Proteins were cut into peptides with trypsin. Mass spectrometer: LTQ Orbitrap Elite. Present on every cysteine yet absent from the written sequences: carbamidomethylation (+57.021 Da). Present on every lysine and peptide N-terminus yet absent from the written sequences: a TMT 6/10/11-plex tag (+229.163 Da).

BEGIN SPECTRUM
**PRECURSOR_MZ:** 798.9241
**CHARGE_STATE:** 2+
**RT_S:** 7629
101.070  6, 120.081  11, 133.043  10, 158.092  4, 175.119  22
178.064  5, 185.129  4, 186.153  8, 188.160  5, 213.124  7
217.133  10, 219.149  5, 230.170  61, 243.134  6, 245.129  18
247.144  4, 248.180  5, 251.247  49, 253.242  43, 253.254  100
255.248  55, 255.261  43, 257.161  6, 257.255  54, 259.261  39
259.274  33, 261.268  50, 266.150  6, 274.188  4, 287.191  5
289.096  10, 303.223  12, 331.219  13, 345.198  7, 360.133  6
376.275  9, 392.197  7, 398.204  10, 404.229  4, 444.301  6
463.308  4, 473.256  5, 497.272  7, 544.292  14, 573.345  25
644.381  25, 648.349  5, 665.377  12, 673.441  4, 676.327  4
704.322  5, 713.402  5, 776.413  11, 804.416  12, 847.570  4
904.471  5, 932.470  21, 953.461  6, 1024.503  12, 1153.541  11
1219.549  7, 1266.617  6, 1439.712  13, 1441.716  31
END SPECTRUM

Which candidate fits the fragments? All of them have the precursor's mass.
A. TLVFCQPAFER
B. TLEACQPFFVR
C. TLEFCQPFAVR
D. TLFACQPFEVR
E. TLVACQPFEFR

Choice B (TLEACQPFFVR).

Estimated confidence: 99%
Annotation: 101.070 [imm Q] | 120.081 [imm F] | 133.043 [imm C(cam)] | 158.092 [y1-NH3] | 175.119 [y1] | 230.170 [whole tag] | 257.161 [y2-NH3] | 274.188 [y2] | 303.223 [a1] | 331.219 [b1] | 360.133 [int ACQ] | 392.197 [int PFF] | 404.229 [y3-NH3] | 444.301 [b2] | 573.345 [b3] | 644.381 [b4] | 648.349 [y5-NH3] | 665.377 [y5] | 776.413 [y6-NH3] | 804.416 [b5] | 904.471 [a6] | 932.470 [b6] | 953.461 [y7] | 1024.503 [y8] | 1153.541 [y9] | 1266.617 [y10]